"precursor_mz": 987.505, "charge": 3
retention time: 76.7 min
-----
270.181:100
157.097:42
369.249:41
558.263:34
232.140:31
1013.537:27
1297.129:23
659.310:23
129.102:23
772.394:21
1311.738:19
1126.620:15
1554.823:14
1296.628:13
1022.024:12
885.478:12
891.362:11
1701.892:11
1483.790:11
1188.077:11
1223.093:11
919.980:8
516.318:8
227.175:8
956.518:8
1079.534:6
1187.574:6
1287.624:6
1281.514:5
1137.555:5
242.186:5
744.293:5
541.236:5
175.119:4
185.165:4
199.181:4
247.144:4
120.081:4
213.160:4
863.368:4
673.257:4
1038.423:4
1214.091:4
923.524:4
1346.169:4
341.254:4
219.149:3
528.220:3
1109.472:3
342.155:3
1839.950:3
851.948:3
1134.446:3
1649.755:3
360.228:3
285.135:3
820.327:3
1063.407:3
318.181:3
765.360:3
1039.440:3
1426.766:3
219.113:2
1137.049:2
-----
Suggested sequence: [+43.0058]-LLVFATDDGFHFAGDGKLGAILTPNDGR
ID confidence: 0.99
Next best: none
Mods: carbamylation on the N-terminus
Chemical formula: C133H202N36O41
Monoisotopic mass: 2959.4828 Da
Protein match: Integrin beta-2 (ITGB2, P05107)
Protein's organism: Homo sapiens
Precursor neutral mass: 2959.493 Da
Fragment ions:
- 175.119: y1 +R
- 232.140: y2 +G
- 558.263: y5 +PND
- 659.310: y6 +T
- 772.394: y7 +L
- 885.478: y8 +I
- 956.518: y9 +A
- 1013.537: y10 +G
- 1126.620: y11 +L
- 1311.738: y13 +GK
- 1426.766: y14 +D
- 1483.790: y15 +G
- 1554.823: y16 +A
- 1701.892: y17 +F
- 919.980: y18(2+) +H
- 1022.024: y20(2+) +GF
- 1079.534: y21(2+) +D
- 1137.049: y22(2+) +D
- 1187.574: y23(2+) +T
- 1223.093: y24(2+) +A
- 1296.628: y25(2+) +F
- 1346.169: y26(2+) +V
- 157.097: b1 +[+43.0058]-L
- 270.181: b2 +L
- 369.249: b3 +V
- 516.318: b4 +F
- 1649.755: b15
- 541.236: y5-17
- 1214.091: y24-18(2+)
- 1287.624: y25-18(2+)
- 129.102: a1
- 242.186: a2
- 341.254: a3
- 185.165: int(LV-28)
- 199.181: int(IL-28)
- 213.160: int(LV)
- 219.113: int(FA)
- 219.149: int(VF-28)
- 227.175: int(IL)
- 247.144: int(VF)
- 285.135: int(FH)
- 318.181: int(VFA)
- 342.155: int(GFH)
- 360.228: int(LVF)
- 120.081: imm F
- 1137.555: y22(2+) isotope
- 1188.077: y23(2+) isotope
- 1297.129: y25(2+) isotope

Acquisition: organism=Homo sapiens. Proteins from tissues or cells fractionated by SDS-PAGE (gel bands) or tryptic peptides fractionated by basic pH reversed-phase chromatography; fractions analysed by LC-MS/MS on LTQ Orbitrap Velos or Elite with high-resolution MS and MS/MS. Sample conditions: clinical group: histologically normal; time: adult; material: natural killer cells; extract: basic reversed-phase peptide fractionation; method: basic reversed-phase fractionation, LTQ Orbitrap Elite; fraction: 11. The protease used was trypsin. MS2 fragmentation method: HCD.